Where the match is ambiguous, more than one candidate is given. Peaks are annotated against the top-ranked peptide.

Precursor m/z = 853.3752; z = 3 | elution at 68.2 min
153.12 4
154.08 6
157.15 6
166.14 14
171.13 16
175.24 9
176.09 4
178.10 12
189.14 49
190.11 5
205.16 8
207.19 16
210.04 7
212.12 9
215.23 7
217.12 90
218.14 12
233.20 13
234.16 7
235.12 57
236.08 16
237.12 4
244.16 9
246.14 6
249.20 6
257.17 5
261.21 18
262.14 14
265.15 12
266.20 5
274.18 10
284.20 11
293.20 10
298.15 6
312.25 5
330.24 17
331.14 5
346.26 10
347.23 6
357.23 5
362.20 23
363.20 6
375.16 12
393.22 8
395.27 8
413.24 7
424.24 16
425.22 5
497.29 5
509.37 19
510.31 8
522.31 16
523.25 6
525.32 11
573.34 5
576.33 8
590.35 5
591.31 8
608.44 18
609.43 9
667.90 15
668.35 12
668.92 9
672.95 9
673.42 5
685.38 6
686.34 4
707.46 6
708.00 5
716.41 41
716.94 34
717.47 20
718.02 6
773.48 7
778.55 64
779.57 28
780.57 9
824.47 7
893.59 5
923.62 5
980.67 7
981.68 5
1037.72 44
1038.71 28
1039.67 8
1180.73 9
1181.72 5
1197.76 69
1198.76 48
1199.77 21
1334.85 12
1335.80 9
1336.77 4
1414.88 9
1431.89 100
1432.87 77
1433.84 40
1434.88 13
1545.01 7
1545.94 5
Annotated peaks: 1431.89 is y(13); 217.12 is b(2); 1432.87 is y(13)+i; 1197.76 is y(11); 778.55 is y(7); 189.14 is a(2); 1198.76 is y(11)+i; 1037.72 is y(10); 716.41 is y(13)^2; 1038.71 is y(10)+i; 779.57 is y(7)+i; 509.37 is y(4); 608.44 is y(5); 330.24 is b(3); 667.90 is y(12)^2; 1334.85 is y(12); 346.26 is y(3); 609.43 is y(5)+i; 1335.80 is y(12)+i; 175.24 is y(1); 510.31 is y(4)+i; 591.31 is b(5); 1545.01 is y(14); 980.67 is y(9); 157.15 is y(1)-H2O; 707.46 is y(13)-H2O^2; 573.34 is b(5)-H2O; 312.25 is b(3)-H2O; 893.59 is y(8); 1545.94 is y(14)+i
Candidate: SEIC(cam)TMEYLPHC(cam)GSDGIVYGNR
Confidence: tentative, 50%
Could also be: SEIC(cam)TMEYIPHC(cam)GSDGIVYGNR [tentative, 50%]

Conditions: For digestion, trypsin was used. Fragmentation | HCD. MS2 resolution: low (0.5 m/z tolerance).